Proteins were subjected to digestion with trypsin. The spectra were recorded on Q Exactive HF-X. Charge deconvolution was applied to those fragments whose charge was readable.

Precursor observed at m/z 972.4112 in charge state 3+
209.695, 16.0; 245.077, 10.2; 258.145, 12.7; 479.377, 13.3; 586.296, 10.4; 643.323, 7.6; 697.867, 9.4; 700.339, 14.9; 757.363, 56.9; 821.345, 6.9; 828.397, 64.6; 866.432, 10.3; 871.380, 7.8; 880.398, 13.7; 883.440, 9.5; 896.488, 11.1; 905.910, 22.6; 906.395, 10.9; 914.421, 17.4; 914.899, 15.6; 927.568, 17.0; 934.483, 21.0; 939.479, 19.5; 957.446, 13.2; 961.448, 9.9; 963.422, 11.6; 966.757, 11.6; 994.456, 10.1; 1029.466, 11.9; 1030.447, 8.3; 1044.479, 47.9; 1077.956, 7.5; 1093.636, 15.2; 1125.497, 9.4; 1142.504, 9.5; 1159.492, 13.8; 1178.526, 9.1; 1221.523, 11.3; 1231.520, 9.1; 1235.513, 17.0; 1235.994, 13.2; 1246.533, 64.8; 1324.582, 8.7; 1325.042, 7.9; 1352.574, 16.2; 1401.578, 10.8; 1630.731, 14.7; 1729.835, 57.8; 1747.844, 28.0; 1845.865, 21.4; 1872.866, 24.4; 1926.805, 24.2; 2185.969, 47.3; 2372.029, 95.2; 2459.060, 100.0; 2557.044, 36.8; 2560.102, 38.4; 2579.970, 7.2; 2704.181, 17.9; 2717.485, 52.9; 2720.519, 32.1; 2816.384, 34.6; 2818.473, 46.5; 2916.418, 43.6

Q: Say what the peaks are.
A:
586.30 → y5
643.32 → y6 +G
700.34 → y7 +G
757.36 → y8 +G
828.40 → y9 +A
957.45 → y10 +E
1044.48 → y11 +S
1159.49 → y12 +D
1246.53 → y13 +S
1630.73 → y16 +REV
880.40 → y17++ +E
1872.87 → y18 +L
994.46 → y19++ +D
1077.96 → y20++ +S[Phospho]
1235.51 → y23++ +GEE
2557.04 → y24 +S
1401.58 → y27++ +GST
258.15 → b3 +LGS
2185.97 → y21-H3PO4
2372.03 → y23-H3PO4
2459.06 → y24-H3PO4
2560.10 → y25-H3PO4
2704.18 → y27-H3PO4
1352.57 → y27-H3PO4++

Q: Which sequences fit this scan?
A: LGSTSGEES[Phospho]DLEREVSDSEAGGGPQGER, near certain